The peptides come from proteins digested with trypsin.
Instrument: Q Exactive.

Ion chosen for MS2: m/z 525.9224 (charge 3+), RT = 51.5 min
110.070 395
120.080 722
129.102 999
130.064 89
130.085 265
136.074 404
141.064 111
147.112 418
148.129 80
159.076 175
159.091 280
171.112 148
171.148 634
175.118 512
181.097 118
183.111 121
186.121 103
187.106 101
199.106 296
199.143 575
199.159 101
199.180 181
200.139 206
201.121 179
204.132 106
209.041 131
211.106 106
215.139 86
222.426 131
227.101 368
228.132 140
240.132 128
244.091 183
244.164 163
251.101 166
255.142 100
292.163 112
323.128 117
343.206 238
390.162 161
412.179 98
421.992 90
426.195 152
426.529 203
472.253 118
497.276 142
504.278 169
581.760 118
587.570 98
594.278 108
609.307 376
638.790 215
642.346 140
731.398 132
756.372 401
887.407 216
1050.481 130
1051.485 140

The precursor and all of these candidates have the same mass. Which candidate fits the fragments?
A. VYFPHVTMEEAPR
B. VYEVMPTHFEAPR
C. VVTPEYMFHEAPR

Result: C, VVTPEYMFHEAPR. Looking at matched b and y ions, we get 3 for A, 4 for B and 9 for C.

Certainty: 0.99
Marked peaks:
- Imm-F, 120.080
- a2, 171.148
- b2, 199.143
- y1, 175.118
- Imm-Y, 136.074
- y6, 756.372
- Imm-H, 110.070
- y5, 609.307
- int(PE), 227.101
- int(TP), 199.106
- y3, 343.206
- y7, 887.407
- y10(2+), 638.790
- y10(3+) isotope, 426.529
- int(VT), 201.121
- int(PEY), 390.162
- y10(3+), 426.195
- int(TP-CO), 171.112
- y8 isotope, 1051.485
- y8, 1050.481
- int(VT-H2O), 183.111
- int(TP-H2O), 181.097
- y4, 472.253
- y2-NH3, 255.142